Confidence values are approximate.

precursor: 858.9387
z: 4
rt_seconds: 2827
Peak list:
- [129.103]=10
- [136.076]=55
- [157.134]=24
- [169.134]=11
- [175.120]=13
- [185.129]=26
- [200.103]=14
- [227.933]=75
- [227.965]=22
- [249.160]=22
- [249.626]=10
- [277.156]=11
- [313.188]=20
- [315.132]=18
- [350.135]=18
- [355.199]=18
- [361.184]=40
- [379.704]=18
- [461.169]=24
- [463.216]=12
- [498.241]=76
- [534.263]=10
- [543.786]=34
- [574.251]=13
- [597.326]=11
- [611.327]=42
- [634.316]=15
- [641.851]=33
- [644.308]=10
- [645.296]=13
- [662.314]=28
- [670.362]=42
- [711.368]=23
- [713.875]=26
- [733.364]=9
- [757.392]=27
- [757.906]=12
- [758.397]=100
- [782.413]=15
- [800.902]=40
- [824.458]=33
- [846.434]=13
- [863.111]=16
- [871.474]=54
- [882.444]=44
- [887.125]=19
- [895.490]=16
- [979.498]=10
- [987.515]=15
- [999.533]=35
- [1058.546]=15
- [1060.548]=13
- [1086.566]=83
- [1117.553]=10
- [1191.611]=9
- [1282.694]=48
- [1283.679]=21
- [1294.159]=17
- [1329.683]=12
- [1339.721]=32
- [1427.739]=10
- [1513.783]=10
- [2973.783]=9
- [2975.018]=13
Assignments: [(175.120, "y1+"), (361.184, "y3+"), (498.241, "y4+"), (249.626, "y4++"), (611.327, "y5+"), (758.397, "y6+"), (379.704, "y6++"), (871.474, "y7+"), (999.533, "y8+"), (1086.566, "y9+"), (543.786, "y9++"), (1282.694, "y11+"), (641.851, "y11++"), (1339.721, "y12+"), (670.362, "y12++"), (713.875, "y13++"), (1513.783, "y14+"), (757.392, "y14++"), (800.902, "y15++"), (882.444, "y16++"), (1294.159, "y23++"), (863.111, "y23+++"), (1329.683, "y24++"), (185.129, "b2+"), (313.188, "b3+"), (662.314, "b6+"), (846.434, "b8+"), (644.308, "b6-H2O+"), (645.296, "b6-NH3+"), (157.134, "a2+"), (634.316, "a6+"), (200.103, "internal AQ"), (249.160, "internal YI-CO"), (277.156, "internal YI"), (315.132, "internal QGE"), (350.135, "internal GEY"), (355.199, "internal PEK"), (463.216, "internal GEYI"), (597.326, "internal PEKIE"), (711.368, "internal PEKIEN"), (136.076, "immonium Y")]
Sequences that fit:
1) LAQGEYIAPEKIENIYSSSGPVSQIFIHGER (highly likely, 90%)
Cleavages seen: 19 of 30
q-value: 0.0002
Residues the ladder does not order: L1-A2, G4-Y6, P9-I15, P21-V22, G29-E30

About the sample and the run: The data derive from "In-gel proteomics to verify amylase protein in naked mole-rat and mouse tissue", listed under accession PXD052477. The study's record names Mus musculus and Heterocephalus glaber. The sample: extract: in-gel tryptic digest. Enzyme: trypsin. Acquisition details: instrument Orbitrap Exploris 480, fragmentation HCD.